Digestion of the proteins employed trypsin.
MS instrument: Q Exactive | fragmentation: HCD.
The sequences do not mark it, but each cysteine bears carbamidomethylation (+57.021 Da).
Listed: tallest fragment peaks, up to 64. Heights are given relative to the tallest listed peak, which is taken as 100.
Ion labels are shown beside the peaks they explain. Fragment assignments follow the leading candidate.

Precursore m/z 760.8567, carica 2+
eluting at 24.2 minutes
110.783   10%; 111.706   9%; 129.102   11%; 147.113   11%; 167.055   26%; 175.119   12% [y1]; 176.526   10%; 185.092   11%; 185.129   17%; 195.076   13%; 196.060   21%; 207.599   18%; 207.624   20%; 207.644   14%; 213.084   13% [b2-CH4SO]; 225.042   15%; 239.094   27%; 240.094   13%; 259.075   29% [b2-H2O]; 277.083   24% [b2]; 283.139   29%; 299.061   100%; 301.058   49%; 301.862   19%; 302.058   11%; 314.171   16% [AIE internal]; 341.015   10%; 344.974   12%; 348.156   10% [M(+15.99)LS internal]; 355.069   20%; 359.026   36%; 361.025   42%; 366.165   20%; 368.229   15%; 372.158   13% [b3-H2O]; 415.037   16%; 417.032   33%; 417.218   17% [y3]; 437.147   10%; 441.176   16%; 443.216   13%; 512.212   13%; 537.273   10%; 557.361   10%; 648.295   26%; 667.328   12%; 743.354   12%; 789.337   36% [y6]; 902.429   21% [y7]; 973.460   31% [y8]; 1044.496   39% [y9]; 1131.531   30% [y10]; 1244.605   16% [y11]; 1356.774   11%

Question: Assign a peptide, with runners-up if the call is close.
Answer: EM(+15.99)LSAAIEQDQNR
Probability correct: 0.99